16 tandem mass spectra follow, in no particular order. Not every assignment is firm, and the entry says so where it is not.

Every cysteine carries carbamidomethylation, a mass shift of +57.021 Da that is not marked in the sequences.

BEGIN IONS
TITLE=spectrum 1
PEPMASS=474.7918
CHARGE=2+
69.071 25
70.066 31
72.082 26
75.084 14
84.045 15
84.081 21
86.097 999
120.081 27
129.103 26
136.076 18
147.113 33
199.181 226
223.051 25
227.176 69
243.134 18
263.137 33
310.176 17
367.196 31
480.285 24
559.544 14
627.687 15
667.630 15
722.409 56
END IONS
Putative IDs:
#1 IIELLGYK | 0.99
Formula: C46H77N9O12; Order not fixed by the main ion series: E3-L4
Peaks accounted for:
  147.113 y1
  310.176 y2
  367.196 y3
  480.285 y4
  722.409 y6
  227.176 b2
  129.103 y1-H2O
  199.181 a2
  243.134 internal-IE
  84.045 Imm-E-H2O
  84.081 Imm-K-NH3
  86.097 Imm-L/I
  136.076 Imm-Y

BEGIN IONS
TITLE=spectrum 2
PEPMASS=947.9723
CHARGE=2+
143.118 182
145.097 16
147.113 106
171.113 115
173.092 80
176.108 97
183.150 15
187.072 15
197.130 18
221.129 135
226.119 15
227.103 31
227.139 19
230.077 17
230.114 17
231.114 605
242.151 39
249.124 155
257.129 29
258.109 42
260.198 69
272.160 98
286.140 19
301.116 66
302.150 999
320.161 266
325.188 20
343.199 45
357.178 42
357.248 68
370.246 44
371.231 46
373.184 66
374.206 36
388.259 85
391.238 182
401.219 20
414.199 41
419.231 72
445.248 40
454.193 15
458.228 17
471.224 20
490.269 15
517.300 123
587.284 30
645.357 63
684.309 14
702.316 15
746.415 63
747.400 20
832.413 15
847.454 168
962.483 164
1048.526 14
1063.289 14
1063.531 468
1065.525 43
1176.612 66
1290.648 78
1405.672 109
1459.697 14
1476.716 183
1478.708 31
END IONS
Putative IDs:
#1 FTAVADNITDTTQEQIK | 0.99
Formula: C81H131N21O31; Order not fixed by the main ion series: F1-T2
Peaks accounted for:
  147.113 y1
  260.198 y2
  388.259 y3
  517.300 y4
  645.357 y5
  746.415 y6
  847.454 y7
  962.483 y8
  1063.531 y9
  1176.612 y10
  1290.648 y11
  1405.672 y12
  1476.716 y13
  249.124 b2
  320.161 b3
  419.231 b4
  490.269 b5
  832.413 b8
  370.246 y3-H2O
  371.231 y3-NH3
  1459.697 y13-NH3
  231.114 b2-H2O
  302.150 b3-H2O
  401.219 b4-H2O
  587.284 b6-H2O
  702.316 b7-NH3
  221.129 a2
  391.238 a4
  143.118 internal-AV-CO
  145.097 internal-TA-CO
  171.113 internal-AV
  173.092 internal-TA
  187.072 internal-AD
  230.077 internal-DN
  230.114 internal-TQ
  242.151 internal-QI
  258.109 internal-QE
  272.160 internal-TAV
  286.140 internal-VAD
  301.116 internal-ADN
  343.199 internal-TAVA
  357.178 internal-AVAD
  414.199 internal-ADNI

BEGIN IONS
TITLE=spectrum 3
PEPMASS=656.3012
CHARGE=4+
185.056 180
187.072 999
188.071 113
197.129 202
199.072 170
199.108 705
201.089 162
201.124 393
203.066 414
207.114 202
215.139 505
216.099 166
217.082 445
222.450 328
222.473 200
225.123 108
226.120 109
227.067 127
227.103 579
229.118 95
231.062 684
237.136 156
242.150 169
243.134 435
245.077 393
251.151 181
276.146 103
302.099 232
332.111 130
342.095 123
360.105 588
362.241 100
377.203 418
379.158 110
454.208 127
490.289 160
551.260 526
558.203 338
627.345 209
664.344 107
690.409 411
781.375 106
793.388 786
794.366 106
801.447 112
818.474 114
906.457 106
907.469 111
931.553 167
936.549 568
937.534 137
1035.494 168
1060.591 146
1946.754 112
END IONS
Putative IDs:
#1 GEDDEAPESEDVHFEPVIHLTEK | 0.90
Formula: C113H168N28O44; Order not fixed by the main ion series: G1-E2, D4-E15, P16-I18, T21-K23
Peaks accounted for:
  377.203 y3
  490.289 y4
  627.345 y5
  936.549 y8
  187.072 b2
  302.099 b3
  237.136 y4-NH3²⁺

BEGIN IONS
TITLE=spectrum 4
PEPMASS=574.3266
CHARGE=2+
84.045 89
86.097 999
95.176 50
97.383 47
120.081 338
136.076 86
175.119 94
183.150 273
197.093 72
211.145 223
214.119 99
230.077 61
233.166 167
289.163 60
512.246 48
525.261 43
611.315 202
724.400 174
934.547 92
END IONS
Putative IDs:
#1 VNPLIVYSSR | 0.99
Formula: C52H86N14O15; Order not fixed by the main ion series: V1-N2, P3-L4, Y7-S9
Peaks accounted for:
  175.119 y1
  512.246 y4
  611.315 y5
  724.400 y6
  934.547 y8
  214.119 b2
  197.093 b2-NH3
  183.150 internal-PL-CO
  211.145 internal-PL
  86.097 Imm-L/I
  136.076 Imm-Y

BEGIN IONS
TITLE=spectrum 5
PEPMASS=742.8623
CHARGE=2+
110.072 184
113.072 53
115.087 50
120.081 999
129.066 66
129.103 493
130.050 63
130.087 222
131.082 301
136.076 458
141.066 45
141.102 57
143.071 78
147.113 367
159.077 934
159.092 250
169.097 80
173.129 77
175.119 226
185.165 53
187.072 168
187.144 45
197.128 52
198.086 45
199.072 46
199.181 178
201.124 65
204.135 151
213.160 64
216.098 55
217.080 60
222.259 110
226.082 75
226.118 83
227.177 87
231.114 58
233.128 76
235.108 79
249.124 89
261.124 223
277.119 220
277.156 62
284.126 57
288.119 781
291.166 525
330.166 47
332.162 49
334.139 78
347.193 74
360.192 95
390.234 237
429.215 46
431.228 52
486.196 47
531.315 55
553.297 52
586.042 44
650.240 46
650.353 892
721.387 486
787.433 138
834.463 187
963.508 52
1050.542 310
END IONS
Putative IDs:
#1 TGEFSEIAPYVSGK | 0.90
Formula: C67H101N15O23; Order not fixed by the main ion series: T1-G2
Peaks accounted for:
  147.113 y1
  204.135 y2
  291.166 y3
  390.234 y4
  553.297 y5
  650.353 y6
  721.387 y7
  834.463 y8
  963.508 y9
  1050.542 y10
  159.077 b2
  288.119 b3
  129.103 y1-H2O
  130.087 y1-NH3
  141.066 b2-H2O
  131.082 a2
  141.102 internal-AP-CO
  169.097 internal-AP
  187.072 internal-GE
  199.072 internal-SE-H2O
  217.080 internal-SE
  233.128 internal-PY-CO
  235.108 internal-FS
  249.124 internal-EF-CO
  261.124 internal-PY
  277.119 internal-EF
  330.166 internal-SEI
  332.162 internal-APY
  334.139 internal-GEF
  360.192 internal-PYV
  431.228 internal-APYV
  120.081 Imm-F
  136.076 Imm-Y

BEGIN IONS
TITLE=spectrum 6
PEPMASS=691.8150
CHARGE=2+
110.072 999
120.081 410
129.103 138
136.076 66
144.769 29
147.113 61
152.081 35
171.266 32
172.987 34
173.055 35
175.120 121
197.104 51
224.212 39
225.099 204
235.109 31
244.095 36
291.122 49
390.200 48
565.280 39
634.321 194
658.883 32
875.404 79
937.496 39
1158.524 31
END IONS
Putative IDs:
#1 HSNWSHPFNEK | 0.90
Formula: C62H83N19O18; Order not fixed by the main ion series: H1-S2, N3-H6, P7-F8, N9-E10
Peaks accounted for:
  147.113 y1
  390.200 y3
  634.321 y5
  225.099 b2
  129.103 y1-H2O
  197.104 a2
  244.095 internal-NE
  110.072 Imm-H
  120.081 Imm-F

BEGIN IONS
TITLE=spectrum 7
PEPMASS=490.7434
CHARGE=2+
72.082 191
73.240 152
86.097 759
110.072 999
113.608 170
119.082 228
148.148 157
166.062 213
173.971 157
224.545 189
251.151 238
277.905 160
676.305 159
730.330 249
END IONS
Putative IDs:
#1 IHGYFMGR | 0.60
Peaks accounted for:
  730.330 y6
  251.151 b2
  86.097 Imm-L/I
  110.072 Imm-H

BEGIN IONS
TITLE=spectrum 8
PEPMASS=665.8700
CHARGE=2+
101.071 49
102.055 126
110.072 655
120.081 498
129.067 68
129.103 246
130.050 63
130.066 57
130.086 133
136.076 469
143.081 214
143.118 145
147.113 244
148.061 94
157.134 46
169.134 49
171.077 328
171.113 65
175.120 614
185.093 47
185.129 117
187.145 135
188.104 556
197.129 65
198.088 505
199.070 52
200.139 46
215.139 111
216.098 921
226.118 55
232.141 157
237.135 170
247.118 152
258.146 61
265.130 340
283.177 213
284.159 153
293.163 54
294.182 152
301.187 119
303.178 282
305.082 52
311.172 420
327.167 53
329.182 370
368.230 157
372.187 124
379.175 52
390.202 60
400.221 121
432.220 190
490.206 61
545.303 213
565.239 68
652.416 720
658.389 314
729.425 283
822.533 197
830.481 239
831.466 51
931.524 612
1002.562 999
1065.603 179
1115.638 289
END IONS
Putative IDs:
#1 NTIATTAILEAGR | 0.99
Formula: C56H99N17O20; Order not fixed by the main ion series: N1-T2
Peaks accounted for:
  175.120 y1
  232.141 y2
  303.178 y3
  432.220 y4
  545.303 y5
  658.389 y6
  729.425 y7
  830.481 y8
  931.524 y9
  1002.562 y10
  1115.638 y11
  216.098 b2
  329.182 b3
  400.221 b4
  198.088 b2-H2O
  199.070 b2-NH3
  311.172 b3-H2O
  188.104 a2
  301.187 a3
  101.071 internal-AG-CO
  129.067 internal-AG
  157.134 internal-IA-CO
  185.129 internal-IA
  187.145 internal-TI-CO
  197.129 internal-TI-H2O
  215.139 internal-TI
  102.055 Imm-E

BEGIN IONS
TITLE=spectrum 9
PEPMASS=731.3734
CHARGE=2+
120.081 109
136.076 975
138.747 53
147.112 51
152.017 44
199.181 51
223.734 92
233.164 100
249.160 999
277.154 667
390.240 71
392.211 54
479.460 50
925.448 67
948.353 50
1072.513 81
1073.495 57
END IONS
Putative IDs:
#1 YIIFYNNAAGSTK | 0.90
Formula: C68H100N16O20; Order not fixed by the main ion series: Y1-I2, Y5-A9, G10-T12
Peaks accounted for:
  147.112 y1
  392.211 y4
  925.448 y9
  1072.513 y10
  277.154 b2
  390.240 b3
  249.160 a2
  120.081 Imm-F
  136.076 Imm-Y

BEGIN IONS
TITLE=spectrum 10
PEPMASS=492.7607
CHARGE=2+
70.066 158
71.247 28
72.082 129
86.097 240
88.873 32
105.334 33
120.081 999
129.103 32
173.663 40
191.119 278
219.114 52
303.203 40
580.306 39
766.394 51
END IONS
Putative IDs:
#1 FASVNYGVK | 0.90
Formula: C46H69N11O13; Order not fixed by the main ion series: F1-A2, S3-V4, N5-Y6, G7-K9
Peaks accounted for:
  303.203 y3
  580.306 y5
  766.394 y7
  219.114 b2
  129.103 y1-H2O
  191.119 a2
  72.082 Imm-V
  120.081 Imm-F

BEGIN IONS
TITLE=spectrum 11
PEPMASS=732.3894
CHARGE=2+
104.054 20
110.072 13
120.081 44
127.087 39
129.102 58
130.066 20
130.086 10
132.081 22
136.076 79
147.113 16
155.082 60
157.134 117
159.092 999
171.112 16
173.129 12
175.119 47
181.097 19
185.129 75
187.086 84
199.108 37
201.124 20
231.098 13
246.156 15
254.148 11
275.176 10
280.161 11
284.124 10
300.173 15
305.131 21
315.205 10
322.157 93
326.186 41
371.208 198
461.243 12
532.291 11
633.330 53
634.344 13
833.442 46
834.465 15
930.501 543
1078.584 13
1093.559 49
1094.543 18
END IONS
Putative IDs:
#1 ALWYPTVTATNAR | 0.90
Formula: C67H102N18O19; Order not fixed by the main ion series: A1-L2, T6-V7, T10-N11
Peaks accounted for:
  175.119 y1
  246.156 y2
  461.243 y4
  532.291 y5
  633.330 y6
  833.442 y8
  930.501 y9
  1093.559 y10
  185.129 b2
  371.208 b3
  157.134 a2
  171.112 internal-PT-CO
  173.129 internal-TV-CO
  181.097 internal-PT-H2O
  199.108 internal-PT
  201.124 internal-TV
  300.173 internal-LW
  136.076 Imm-Y
  159.092 Imm-W

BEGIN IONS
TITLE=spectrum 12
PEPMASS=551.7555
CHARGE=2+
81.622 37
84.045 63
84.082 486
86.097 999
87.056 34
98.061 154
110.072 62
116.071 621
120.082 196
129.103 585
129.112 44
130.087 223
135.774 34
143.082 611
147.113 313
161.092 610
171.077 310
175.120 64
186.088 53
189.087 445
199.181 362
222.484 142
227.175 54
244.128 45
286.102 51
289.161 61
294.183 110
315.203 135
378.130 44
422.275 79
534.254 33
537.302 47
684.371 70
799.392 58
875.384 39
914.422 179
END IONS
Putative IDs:
#1 STDDFDKFK | 0.99
Formula: C49H71N11O18; Order not fixed by the main ion series: S1-T2
Peaks accounted for:
  147.113 y1
  294.183 y2
  422.275 y3
  537.302 y4
  684.371 y5
  799.392 y6
  914.422 y7
  189.087 b2
  129.103 y1-H2O
  130.087 y1-NH3
  171.077 b2-H2O
  286.102 b3-H2O
  161.092 a2
  378.130 internal-DDF
  84.082 Imm-K-NH3
  120.082 Imm-F

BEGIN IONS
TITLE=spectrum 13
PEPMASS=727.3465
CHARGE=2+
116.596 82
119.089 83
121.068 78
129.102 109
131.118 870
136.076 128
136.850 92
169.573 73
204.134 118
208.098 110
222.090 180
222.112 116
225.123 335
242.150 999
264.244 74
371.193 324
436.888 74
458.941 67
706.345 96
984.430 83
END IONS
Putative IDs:
#1 LQEVYDLMEEGK | 0.90
Formula: C63H100N14O23S; Order not fixed by the main ion series: L1-Q2, Y5-D6, L7-E10, G11-K12
Peaks accounted for:
  204.134 y2
  706.345 y6
  984.430 y8
  242.150 b2
  371.193 b3
  129.102 y1-H2O
  225.123 b2-NH3
  136.076 Imm-Y

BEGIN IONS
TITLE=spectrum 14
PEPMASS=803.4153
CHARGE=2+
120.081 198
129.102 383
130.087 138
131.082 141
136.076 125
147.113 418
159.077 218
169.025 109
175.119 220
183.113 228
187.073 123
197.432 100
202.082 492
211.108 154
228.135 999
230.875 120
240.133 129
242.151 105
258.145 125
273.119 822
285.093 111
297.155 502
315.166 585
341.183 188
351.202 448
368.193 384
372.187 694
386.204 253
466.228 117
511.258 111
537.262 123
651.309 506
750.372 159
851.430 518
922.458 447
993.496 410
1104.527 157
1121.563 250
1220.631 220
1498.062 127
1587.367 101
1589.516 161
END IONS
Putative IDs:
#1 INSAVQAATVNADGFK | 0.99
Formula: C69H112N20O24; Order not fixed by the main ion series: I1-N2, G14-F15
Peaks accounted for:
  147.113 y1
  351.202 y3
  466.228 y4
  537.262 y5
  651.309 y6
  750.372 y7
  851.430 y8
  922.458 y9
  993.496 y10
  1121.563 y11
  1220.631 y12
  228.135 b2
  315.166 b3
  386.204 b4
  129.102 y1-H2O
  130.087 y1-NH3
  1104.527 y11-NH3
  211.108 b2-NH3
  297.155 b3-H2O
  368.193 b4-H2O
  131.082 internal-SA-CO
  159.077 internal-SA
  187.073 internal-AD
  202.082 internal-NS
  240.133 internal-SAV-H2O
  258.145 internal-SAV
  273.119 internal-NSA
  372.187 internal-NSAV
  120.081 Imm-F

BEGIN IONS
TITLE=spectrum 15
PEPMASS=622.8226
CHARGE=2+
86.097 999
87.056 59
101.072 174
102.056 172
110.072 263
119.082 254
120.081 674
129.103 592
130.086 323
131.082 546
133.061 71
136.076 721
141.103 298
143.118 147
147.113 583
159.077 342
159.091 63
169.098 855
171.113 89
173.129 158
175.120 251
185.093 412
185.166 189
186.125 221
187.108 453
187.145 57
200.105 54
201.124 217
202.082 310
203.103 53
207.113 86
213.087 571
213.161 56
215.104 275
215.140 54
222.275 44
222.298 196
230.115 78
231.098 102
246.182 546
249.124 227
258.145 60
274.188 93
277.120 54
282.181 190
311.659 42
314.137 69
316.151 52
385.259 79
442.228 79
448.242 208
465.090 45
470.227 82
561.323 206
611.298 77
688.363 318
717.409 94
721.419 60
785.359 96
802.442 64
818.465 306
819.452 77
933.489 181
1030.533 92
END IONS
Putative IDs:
#1 VDPDTGVISDVK | 0.99
Formula: C53H89N13O21; Order not fixed by the main ion series: V1-D2, G6-V7, S9-D10
Peaks accounted for:
  147.113 y1
  246.182 y2
  448.242 y4
  561.323 y5
  717.409 y7
  818.465 y8
  933.489 y9
  1030.533 y10
  215.104 b2
  129.103 y1-H2O
  130.086 y1-NH3
  187.108 a2
  258.145 internal-TGV
  314.137 internal-PDT
  316.151 internal-ISD
  470.227 internal-PDTGV
  86.097 Imm-L/I

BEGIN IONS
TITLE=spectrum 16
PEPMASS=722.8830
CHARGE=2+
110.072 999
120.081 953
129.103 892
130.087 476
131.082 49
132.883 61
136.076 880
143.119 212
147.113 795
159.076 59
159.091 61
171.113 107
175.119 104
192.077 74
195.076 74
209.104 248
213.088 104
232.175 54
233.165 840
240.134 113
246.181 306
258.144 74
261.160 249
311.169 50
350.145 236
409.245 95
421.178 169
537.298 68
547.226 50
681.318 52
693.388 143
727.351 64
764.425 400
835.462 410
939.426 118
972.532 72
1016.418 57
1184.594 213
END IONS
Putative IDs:
#1 LFPDHAAGVGAYVK | 0.99
Formula: C68H101N17O18; Order not fixed by the main ion series: L1-F2, P3-D4, G8-V9, G10-A11
Peaks accounted for:
  147.113 y1
  246.181 y2
  409.245 y3
  537.298 y5
  693.388 y7
  764.425 y8
  835.462 y9
  972.532 y10
  1184.594 y12
  261.160 b2
  129.103 y1-H2O
  130.087 y1-NH3
  233.165 a2
  209.104 internal-HA
  213.088 internal-PD
  350.145 internal-PDH
  421.178 internal-PDHA
  110.072 Imm-H
  120.081 Imm-F
  136.076 Imm-Y

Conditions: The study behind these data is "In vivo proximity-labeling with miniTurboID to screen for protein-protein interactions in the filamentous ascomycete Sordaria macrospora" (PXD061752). Sample from Sordaria macrospora. The digesting enzyme was trypsin. Data were collected on Q Exactive HF. Fragment peaks have been charge-reduced to 1+ wherever their charge could be determined.